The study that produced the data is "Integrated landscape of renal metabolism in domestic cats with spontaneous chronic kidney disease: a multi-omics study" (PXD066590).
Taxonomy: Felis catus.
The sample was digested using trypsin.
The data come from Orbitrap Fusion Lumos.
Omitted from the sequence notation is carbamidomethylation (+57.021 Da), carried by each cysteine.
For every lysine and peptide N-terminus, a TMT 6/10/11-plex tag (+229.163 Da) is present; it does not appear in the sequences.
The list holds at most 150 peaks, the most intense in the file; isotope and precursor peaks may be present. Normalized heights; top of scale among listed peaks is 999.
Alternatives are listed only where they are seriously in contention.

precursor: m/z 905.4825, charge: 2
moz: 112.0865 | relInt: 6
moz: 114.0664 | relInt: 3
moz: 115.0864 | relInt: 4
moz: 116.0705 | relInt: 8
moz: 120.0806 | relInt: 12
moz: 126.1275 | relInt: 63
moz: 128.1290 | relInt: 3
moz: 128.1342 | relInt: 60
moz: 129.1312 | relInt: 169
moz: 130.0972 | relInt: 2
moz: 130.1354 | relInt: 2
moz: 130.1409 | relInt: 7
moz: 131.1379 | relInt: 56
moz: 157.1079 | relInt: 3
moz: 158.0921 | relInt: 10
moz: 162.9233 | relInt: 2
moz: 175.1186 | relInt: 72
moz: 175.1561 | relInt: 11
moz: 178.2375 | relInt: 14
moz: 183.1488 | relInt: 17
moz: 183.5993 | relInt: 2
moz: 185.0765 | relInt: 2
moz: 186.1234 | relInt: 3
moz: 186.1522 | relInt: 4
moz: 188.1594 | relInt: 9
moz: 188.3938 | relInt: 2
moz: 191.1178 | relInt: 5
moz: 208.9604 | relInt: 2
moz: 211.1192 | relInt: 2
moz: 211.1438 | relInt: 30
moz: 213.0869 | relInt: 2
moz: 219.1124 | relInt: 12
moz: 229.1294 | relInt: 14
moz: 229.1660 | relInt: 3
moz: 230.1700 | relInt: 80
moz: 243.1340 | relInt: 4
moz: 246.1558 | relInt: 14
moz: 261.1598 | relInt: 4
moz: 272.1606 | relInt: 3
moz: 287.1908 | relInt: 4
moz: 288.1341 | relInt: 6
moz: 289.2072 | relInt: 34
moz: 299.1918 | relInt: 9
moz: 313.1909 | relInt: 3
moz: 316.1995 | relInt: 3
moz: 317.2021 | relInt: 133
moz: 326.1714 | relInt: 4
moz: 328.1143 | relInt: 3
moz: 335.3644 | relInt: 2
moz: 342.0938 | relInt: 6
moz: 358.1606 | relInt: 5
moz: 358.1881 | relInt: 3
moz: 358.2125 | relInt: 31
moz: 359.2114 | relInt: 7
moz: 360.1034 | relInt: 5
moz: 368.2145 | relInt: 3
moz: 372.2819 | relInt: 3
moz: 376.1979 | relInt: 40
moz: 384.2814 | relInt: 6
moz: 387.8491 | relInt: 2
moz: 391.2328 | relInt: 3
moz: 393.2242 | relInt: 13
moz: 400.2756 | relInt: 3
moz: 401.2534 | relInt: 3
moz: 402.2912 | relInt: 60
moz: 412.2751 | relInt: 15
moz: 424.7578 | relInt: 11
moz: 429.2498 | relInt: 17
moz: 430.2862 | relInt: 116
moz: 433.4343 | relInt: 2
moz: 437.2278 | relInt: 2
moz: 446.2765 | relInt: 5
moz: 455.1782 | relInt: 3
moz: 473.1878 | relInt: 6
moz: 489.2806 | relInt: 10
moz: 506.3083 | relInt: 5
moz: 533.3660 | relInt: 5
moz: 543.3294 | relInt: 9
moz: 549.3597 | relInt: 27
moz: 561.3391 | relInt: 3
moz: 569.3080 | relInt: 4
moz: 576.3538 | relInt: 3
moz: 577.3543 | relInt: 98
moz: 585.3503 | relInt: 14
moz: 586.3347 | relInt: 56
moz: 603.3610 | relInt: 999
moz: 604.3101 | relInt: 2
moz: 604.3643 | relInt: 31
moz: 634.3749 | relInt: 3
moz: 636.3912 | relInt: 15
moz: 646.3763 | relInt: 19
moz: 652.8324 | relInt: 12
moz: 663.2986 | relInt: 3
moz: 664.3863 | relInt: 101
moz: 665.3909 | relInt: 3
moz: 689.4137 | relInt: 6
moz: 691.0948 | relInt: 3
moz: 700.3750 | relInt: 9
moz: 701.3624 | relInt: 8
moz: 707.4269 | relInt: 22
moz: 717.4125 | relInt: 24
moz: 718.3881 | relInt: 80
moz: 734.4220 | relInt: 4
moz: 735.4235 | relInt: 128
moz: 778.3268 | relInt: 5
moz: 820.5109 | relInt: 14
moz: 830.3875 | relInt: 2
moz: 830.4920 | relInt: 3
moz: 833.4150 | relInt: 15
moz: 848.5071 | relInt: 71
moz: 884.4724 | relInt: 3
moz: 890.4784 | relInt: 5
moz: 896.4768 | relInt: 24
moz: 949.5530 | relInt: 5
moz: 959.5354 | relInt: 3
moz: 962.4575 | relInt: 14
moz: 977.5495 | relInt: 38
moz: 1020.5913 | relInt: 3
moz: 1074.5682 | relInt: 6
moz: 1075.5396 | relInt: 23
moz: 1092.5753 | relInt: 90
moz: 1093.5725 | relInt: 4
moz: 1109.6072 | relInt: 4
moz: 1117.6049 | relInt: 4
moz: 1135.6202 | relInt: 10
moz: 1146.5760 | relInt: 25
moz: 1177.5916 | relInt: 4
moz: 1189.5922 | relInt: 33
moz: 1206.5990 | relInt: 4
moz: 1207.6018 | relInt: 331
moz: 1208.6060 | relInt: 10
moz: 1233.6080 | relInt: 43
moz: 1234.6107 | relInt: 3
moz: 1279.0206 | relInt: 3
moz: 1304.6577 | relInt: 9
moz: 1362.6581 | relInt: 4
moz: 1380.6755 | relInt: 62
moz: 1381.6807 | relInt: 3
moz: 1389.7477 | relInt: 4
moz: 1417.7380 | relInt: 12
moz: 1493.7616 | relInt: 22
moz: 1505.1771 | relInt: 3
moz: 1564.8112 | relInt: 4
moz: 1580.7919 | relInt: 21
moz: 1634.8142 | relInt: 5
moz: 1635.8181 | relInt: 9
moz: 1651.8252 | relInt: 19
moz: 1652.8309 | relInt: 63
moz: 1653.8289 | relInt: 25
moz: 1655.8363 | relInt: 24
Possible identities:
1. SIFSALEDDPLFAR: 0.99
Modified residues: only the fixed ones | Monoisotopic mass: 1808.9512 Da | Bonds covered: 13 of 13 | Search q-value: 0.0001 | Species: Felis catus | Order not fixed by the main ion series: none
Explained peaks: imm R-NH3 = 112.0865, imm F = 120.0806, reporter ion = 126.1275, reporter ion = 128.1290, reporter ion = 128.1342, reporter ion = 129.1312, reporter ion = 130.1354, reporter ion = 130.1409, reporter ion = 131.1379, y1-H2O = 157.1079, y1-NH3 = 158.0921, y1 = 175.1186, int PL-CO = 183.1488, int FA-CO = 191.1178, int PL = 211.1438, int DP = 213.0869, int FA = 219.1124, y2-NH3 = 229.1294, intact tag = 230.1700, int LE = 243.1340, y2 = 246.1558, int IF = 261.1598, int SAL = 272.1606, a1 = 289.2072, b1 = 317.2021, int DPL = 326.1714, int DDP = 328.1143, int EDD-H2O = 342.0938, int LED = 358.1606, int PLF = 358.2125, int EDD = 360.1034, y3-NH3 = 376.1979, y3 = 393.2242, a2 = 402.2912, b2-H2O = 412.2751, int PLFA = 429.2498, b2 = 430.2862, int LEDD = 473.1878, y4-NH3 = 489.2806, y4 = 506.3083, a3 = 549.3597, b3 = 577.3543, y5-NH3 = 586.3347, y5 = 603.3610, y5 13C = 604.3643, a4 = 636.3912, b4-H2O = 646.3763, b4 = 664.3863, b4 13C = 665.3909, y6-H2O = 700.3750, y6-NH3 = 701.3624, a5 = 707.4269, b5-H2O = 717.4125, y6 = 718.3881, b5 = 735.4235, a6 = 820.5109, b6-H2O = 830.4920, y7 = 833.4150, b6 = 848.5071, precursor-H2O^2 = 896.4768, a7 = 949.5530, b7-H2O = 959.5354, y8 = 962.4575, b7 = 977.5495, b8-H2O = 1074.5682, y9 = 1075.5396, b8 = 1092.5753, b8 13C = 1093.5725, y10 = 1146.5760, b9-H2O = 1189.5922, b9 = 1207.6018, b9 13C = 1208.6060, y11 = 1233.6080, y11 13C = 1234.6107, b10 = 1304.6577, y12-H2O = 1362.6581, y12 = 1380.6755, y12 13C = 1381.6807, a11 = 1389.7477, b11 = 1417.7380, y13 = 1493.7616, b12 = 1564.8112